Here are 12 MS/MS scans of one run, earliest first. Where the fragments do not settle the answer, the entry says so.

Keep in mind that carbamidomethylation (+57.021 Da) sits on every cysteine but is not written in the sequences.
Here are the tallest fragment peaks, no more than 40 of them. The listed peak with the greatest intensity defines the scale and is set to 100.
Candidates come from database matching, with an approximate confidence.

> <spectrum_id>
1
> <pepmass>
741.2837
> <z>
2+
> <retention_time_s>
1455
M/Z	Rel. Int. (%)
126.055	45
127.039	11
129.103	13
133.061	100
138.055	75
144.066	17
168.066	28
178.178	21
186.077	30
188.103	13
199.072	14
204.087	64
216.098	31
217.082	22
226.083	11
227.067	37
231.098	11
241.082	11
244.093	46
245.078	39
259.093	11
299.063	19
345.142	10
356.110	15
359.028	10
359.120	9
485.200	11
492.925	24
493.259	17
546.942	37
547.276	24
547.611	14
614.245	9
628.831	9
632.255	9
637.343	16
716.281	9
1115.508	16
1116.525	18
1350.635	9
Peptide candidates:
1) NTGTEETNEEDEN (prob. 0.90)
Bond coverage: 3 of 12
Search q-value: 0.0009
Protein's organism: Mus musculus
Order not shown by the fragments: N1-T2, G3-E6, T7-E12
Annotation: 133.06 y_1 | 188.10 a_2 | 199.07 b_2-NH3 | 216.10 b_2 | 244.09 y_2-H2O | 245.08 y_2-NH3 | 345.14 int. ETN | 359.12 y_3-H2O | 485.20 b_5-H2O | 614.25 b_6-H2O | 632.26 b_6 | 716.28 b_7-NH3

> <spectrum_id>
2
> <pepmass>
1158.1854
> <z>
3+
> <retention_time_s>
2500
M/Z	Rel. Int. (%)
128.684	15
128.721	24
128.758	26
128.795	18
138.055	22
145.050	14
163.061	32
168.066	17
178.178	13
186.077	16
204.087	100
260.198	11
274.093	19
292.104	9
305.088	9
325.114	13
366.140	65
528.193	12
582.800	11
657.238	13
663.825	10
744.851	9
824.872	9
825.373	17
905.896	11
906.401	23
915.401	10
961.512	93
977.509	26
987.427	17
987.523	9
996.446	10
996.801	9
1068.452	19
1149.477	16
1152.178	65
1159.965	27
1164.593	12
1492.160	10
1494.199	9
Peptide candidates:
1) EQHQHSDLDSNQTHSAGTMTSSSSTTNIDDLK (prob. 0.60)
Annotation: 260.20 y_2 | 987.43 b_18++ | 1152.18 p-H2O+++ | 1492.16 b_28++

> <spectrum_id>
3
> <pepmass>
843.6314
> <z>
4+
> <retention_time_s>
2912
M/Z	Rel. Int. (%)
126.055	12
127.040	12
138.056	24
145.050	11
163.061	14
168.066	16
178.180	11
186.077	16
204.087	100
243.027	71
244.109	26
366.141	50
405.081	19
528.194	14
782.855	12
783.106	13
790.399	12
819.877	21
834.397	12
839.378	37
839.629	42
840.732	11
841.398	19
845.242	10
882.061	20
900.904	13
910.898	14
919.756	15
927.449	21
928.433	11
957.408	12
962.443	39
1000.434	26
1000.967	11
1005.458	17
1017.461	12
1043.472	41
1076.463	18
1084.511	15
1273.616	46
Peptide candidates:
1) GWNEGALGGHLSESGVEEEPQHESGQHQTER (prob. 0.60)
Annotation: 244.11 b_2 | 782.86 y_29++++ | 783.11 y_29++++ iso1 | 839.38 p-NH3++++ | 839.63 p-NH3++++ iso1 | 882.06 y_24+++ | 910.90 y_15++ | 919.76 y_25+++ | 962.44 y_27+++ | 1005.46 y_28+++ | 1043.47 y_29+++

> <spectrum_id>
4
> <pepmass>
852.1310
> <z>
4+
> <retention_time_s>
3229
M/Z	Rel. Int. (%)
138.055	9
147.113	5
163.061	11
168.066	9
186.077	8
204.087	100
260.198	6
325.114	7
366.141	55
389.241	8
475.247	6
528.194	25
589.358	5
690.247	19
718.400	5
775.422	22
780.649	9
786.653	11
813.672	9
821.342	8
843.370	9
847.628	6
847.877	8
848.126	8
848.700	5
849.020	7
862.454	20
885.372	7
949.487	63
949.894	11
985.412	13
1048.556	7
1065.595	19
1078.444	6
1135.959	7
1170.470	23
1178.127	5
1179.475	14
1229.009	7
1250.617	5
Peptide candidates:
1) GQDNQDSSHQESSLQQEAGEDSVSSGETVELK (prob. 0.90)
Bond coverage: 15 of 31
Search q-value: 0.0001
Protein's organism: Mus musculus
Order not shown by the fragments: G1-Q15, G19-E20, T28-V29
Annotation: 147.11 y_1 | 260.20 y_2 | 389.24 y_3 | 475.25 y_9++ | 589.36 y_5 | 718.40 y_6 | 775.42 y_7 | 821.34 b_15++ | 847.63 p-H2O++++ | 847.88 p-NH3++++ | 848.13 p-NH3++++ iso1 | 862.45 y_8 | 885.37 b_16++ | 949.49 y_9 | 949.89 b_17++ | 985.41 b_18++ | 1048.56 y_10 | 1078.44 b_20++ | 1135.96 b_21++ | 1170.47 b_22-H2O++ | 1179.48 b_22++ | 1229.01 b_23++ | 1250.62 y_12

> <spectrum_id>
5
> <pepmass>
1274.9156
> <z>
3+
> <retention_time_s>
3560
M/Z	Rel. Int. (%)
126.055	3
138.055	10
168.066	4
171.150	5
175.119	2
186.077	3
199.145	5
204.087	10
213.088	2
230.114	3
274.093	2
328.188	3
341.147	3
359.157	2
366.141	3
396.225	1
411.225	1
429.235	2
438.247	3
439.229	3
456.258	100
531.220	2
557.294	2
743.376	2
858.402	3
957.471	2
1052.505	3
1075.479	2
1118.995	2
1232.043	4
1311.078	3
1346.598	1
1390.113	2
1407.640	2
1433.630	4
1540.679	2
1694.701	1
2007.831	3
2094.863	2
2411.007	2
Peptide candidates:
1) VVETQWDVSSAASPESPEECARPEEPASPEDPPSR (prob. 0.99)
Bond coverage: 17 of 34
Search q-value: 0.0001
Protein's organism: Mus musculus
Order not shown by the fragments: A12-S13, P14-E15, P17-R22, P23-E25, P26-D31, P32-S34
Annotation: 171.15 a_2 | 175.12 y_1 | 199.15 b_2 | 213.09 int. DP | 230.11 int. TQ | 328.19 b_3 | 341.15 int. ETQ-H2O | 359.16 int. ETQ | 411.23 b_4-H2O | 429.24 b_4 | 438.25 y_4-H2O | 439.23 y_4-NH3 | 456.26 y_4 | 531.22 int. TQWD | 557.29 b_5 | 743.38 b_6 | 858.40 b_7 | 957.47 b_8 | 1052.51 y_10 | 1075.48 y_19++ | 1119.00 y_20++ | 1232.04 y_22++ | 1311.08 y_24++ | 1346.60 y_25++ | 1390.11 y_26++ | 1407.64 y_13 | 1433.63 y_27++ | 1540.68 y_29++

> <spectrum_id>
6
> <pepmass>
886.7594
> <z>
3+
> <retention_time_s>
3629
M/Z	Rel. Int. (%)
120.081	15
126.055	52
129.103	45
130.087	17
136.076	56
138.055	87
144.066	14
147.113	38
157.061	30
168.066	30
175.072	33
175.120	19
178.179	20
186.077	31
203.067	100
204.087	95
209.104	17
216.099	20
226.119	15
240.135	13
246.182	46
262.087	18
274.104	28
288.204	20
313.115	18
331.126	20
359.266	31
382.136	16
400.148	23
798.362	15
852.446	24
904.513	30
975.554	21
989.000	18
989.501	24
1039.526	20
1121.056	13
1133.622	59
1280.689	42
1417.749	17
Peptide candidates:
1) SDAGSYTCIATNHFGTASSTGNVIVK (prob. 0.90)
2) SDAGSYTCIATNHFGTASSTGNLVVK (prob. 0.05)
The fragments do not clearly separate these candidates.
Bond coverage: 15 of 25
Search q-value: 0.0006
Protein's organism: Mus musculus
Order not shown by the fragments: S1-D2, C8-I9, A10-N12, G15-T16, S18-V23
Annotation for the first candidate: 120.08 imm F | 129.10 y_1-H2O | 130.09 y_1-NH3 | 136.08 imm Y | 147.11 y_1 | 175.07 a_2 | 203.07 b_2 | 216.10 int. TN | 246.18 y_2 | 262.09 int. TC | 274.10 b_3 | 313.12 b_4-H2O | 331.13 b_4 | 359.27 y_3 | 400.15 b_5-H2O | 852.45 y_17++ | 904.51 y_9 | 975.55 y_10 | 989.00 y_19++ | 989.50 y_19++ iso1 | 1039.53 y_20++ | 1121.06 y_21++ | 1133.62 y_12 | 1280.69 y_13 | 1417.75 y_14

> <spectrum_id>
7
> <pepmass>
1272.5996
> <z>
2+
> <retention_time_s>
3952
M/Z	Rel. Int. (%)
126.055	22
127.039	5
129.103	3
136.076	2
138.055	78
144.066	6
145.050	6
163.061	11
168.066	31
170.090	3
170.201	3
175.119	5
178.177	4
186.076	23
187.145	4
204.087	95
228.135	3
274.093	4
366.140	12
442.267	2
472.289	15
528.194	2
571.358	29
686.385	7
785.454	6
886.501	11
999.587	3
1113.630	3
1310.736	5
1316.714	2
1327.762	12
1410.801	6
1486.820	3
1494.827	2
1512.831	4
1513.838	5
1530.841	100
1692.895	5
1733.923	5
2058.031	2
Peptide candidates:
1) HVTEDCVFIYCQVGDKPYWK (prob. 0.60)
2) RVHTGERPYECSECGKSFTSR isolated at M+1 (prob. 0.10)
The fragments do not clearly separate these candidates.
Annotation for the first candidate: 129.10 y_1-H2O | 136.08 imm Y

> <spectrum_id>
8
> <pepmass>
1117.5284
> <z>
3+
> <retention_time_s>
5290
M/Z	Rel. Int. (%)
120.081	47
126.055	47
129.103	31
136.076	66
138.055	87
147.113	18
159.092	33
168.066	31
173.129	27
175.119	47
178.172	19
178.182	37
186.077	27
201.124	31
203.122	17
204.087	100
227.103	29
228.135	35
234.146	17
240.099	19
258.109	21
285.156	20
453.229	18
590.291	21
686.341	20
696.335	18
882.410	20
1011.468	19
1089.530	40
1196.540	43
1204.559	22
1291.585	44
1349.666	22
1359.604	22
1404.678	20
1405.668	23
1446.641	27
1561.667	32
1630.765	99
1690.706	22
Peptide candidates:
1) VQGYDGFFVTSVEQYPELSDSANNIHFMR (prob. 0.90)
Bond coverage: 10 of 28
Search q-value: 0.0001
Protein's organism: Mus musculus
Order not shown by the fragments: V1-Q2, Y4-Y15, P16-E17, S21-I25, F27-M28
Annotation: 120.08 imm F | 136.08 imm Y | 175.12 y_1 | 228.14 b_2 | 285.16 b_3 | 453.23 y_3 | 590.29 y_4 | 686.34 y_5-NH3 | 1089.53 y_9 | 1204.56 y_10 | 1291.59 y_11 | 1404.68 y_12 | 1630.77 y_14

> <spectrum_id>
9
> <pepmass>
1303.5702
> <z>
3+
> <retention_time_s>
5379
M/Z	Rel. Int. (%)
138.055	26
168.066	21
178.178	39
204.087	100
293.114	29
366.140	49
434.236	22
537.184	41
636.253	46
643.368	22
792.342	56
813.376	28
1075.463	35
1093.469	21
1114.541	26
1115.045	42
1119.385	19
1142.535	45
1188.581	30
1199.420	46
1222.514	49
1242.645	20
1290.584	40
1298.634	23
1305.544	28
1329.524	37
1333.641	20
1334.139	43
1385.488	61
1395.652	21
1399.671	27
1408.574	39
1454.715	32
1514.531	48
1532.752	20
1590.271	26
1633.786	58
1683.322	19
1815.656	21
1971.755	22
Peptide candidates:
1) FMNVCFCCPIGQGYGLTESCGAGTVTEVTDYTTGR (prob. 0.55)
Annotation: 434.24 y_4 | 813.38 y_7 | 1119.39 b_8 | 1142.54 y_10 | 1199.42 b_9-NH3 | 1290.58 y_25++ | 1329.52 b_10 | 1395.65 y_27++ | 1399.67 y_13

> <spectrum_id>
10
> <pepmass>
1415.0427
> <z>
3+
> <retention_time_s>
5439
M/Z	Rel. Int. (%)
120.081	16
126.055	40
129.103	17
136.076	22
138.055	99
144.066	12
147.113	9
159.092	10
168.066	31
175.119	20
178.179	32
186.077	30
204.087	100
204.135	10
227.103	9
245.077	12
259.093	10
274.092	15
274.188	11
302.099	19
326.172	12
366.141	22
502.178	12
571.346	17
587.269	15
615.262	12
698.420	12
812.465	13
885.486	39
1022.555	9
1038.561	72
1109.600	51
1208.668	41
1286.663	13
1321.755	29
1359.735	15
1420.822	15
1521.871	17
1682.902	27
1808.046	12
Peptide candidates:
1) LEDEGGYFCQLYTEDTHHQIATLTVLVAPENPVVEVR (prob. 0.90)
Bond coverage: 10 of 36
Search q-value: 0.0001
Order not shown by the fragments: L1-L23, P29-E30, P32-E35
Annotation: 120.08 imm F | 136.08 imm Y | 175.12 y_1 | 274.19 y_2 | 302.10 int. DEG | 698.42 y_6 | 812.47 y_7 | 1038.56 y_9 | 1109.60 y_10 | 1208.67 y_11 | 1321.76 y_12 | 1420.82 y_13 | 1521.87 y_14

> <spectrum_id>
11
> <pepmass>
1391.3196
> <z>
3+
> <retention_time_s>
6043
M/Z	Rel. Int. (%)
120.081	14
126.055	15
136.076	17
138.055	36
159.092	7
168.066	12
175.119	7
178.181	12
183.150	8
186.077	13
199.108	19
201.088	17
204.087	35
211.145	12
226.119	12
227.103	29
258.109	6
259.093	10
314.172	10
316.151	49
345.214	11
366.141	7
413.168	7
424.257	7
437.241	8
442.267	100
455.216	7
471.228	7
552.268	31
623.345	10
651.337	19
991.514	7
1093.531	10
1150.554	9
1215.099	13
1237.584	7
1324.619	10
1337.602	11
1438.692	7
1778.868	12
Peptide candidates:
1) GQEEGGGWDVEEDLELPPELDVPSGVSGSAEDGFFVPPTK (prob. 0.60)
Annotation: 120.08 imm F | 159.09 imm W | 345.21 y_3 | 424.26 y_4-H2O | 437.24 int. ELPP | 442.27 y_4 | 455.22 int. PELD | 552.27 int. PPELD | 651.34 int. PPELDV | 1215.10 y_24++ | 1438.69 y_14 | 1778.87 y_18

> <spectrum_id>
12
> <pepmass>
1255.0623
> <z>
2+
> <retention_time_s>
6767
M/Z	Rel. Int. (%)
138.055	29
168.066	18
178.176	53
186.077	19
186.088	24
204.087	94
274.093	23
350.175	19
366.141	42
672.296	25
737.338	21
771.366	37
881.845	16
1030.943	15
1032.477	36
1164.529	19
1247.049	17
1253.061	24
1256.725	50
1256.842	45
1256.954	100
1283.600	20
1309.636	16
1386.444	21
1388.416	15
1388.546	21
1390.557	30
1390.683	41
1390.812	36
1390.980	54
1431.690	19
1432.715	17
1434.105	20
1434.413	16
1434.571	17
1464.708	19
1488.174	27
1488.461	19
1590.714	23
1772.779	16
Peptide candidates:
1) DSGQQGVVNFSYDDFIQCVMTV (prob. 0.60)
Annotation: 350.18 y_3 | 672.30 b_7 | 737.34 y_6 | 771.37 b_8 | 1032.48 b_10 | 1772.78 b_16

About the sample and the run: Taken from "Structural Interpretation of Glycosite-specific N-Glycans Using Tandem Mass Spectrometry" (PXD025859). Sample details: organism: Mus musculus; material: brain; treatment: untreated; extract: MAX glycopeptide enrichment. The protease used was trypsin. How were the spectra acquired? On Orbitrap Fusion Lumos, using HCD.